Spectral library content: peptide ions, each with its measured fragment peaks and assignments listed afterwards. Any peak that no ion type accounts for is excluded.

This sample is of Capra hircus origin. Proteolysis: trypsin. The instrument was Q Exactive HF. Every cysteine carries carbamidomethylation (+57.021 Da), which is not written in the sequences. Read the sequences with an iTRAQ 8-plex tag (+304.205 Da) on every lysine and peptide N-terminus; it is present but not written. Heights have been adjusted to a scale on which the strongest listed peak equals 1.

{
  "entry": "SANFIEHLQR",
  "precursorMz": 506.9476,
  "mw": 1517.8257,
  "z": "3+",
  "mass_to_charge": [577.321, 110.071, 682.364, 553.322, 175.119, 463.278, 416.262, 392.241, 724.389, 696.395, 380.193, 795.444, 267.109, 249.098, 303.177, 664.351, 251.150, 277.163, 445.269, 549.329, 305.209, 286.150, 102.055, 435.283, 536.296, 665.344],
  "y": [1.00, 0.65, 0.48, 0.41, 0.35, 0.30, 0.28, 0.27, 0.23, 0.19, 0.18, 0.18, 0.17, 0.17, 0.16, 0.12, 0.11, 0.10, 0.10, 0.09, 0.08, 0.07, 0.07, 0.07, 0.07, 0.06],
  "annotation": ["b3", "Imm-H", "y5", "y4", "y1", "b2", "y3", "b1", "b4", "a4", "int. IEH", "y6", "int. EH", "int. EH-18", "y2", "y5-18", "int. HL", "y4^2", "b2-18", "a3", "cleaved tag", "y2-17", "Imm-E", "a2", "y4-17", "y5-17"]
}
How sure: 99%

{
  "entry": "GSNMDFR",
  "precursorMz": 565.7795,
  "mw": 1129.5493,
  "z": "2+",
  "mass_to_charge": [322.187, 175.119, 563.304, 809.371, 305.161, 158.092, 362.230, 104.053, 112.087, 449.261, 694.345, 666.354, 535.310, 421.267, 420.184, 769.324],
  "y": [1.00, 0.29, 0.16, 0.16, 0.14, 0.11, 0.09, 0.06, 0.04, 0.04, 0.03, 0.03, 0.03, 0.03, 0.02, 0.02],
  "annotation": ["y2", "y1", "b3", "b5", "y2-17", "y1-17", "b1", "Imm-M", "Imm-R-17", "b2", "b4", "a4", "a3", "a2", "y3-17", "y6"]
}
How sure: 99%